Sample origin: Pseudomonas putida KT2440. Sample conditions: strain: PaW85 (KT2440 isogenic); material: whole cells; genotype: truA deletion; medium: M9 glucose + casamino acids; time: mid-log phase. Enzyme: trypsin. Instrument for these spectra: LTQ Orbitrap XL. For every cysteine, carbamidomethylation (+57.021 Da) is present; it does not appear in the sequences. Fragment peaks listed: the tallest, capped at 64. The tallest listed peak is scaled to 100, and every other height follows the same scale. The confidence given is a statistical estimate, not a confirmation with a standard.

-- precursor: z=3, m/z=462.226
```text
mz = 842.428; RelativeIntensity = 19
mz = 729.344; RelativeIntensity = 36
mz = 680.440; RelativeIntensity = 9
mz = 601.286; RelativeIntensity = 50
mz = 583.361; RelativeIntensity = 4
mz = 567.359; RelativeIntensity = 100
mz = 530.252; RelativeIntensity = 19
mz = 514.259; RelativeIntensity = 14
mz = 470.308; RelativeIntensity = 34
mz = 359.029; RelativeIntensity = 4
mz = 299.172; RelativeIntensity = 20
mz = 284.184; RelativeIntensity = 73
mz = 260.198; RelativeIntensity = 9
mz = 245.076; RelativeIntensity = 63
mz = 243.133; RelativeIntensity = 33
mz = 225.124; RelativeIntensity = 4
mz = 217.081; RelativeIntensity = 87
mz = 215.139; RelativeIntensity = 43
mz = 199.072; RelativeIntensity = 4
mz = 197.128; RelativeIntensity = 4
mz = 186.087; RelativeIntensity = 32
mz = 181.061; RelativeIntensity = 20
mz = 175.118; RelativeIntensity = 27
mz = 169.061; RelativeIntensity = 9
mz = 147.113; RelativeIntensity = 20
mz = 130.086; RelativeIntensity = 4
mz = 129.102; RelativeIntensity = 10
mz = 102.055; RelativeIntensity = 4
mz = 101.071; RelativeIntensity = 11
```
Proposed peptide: DELGQLQASMHR (confident, 99%)
Mods: none; Formula: C56H93N19O20S; Backbone bonds with an ion: 7 of 11; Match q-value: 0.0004; Source protein: Methyl-accepting chemotaxis protein McpQ (mcpQ, Q88D09); Location: 340-351; Protein's organism: Pseudomonas putida; Order not shown by the fragments: D1-E2, G4-Q5, S9-H11
Annotation: 217.08 a2, 245.08 b2, 601.29 y5, 215.14 int(EL-28), 729.34 y6, 243.13 int(EL), 186.09 int(GQ), 175.12 y1, 299.17 int(LGQ), 842.43 y7, 530.25 y4, 514.26 y9(2+), 101.07 imm(Q), 102.06 imm(E), 225.12 int(EL-18)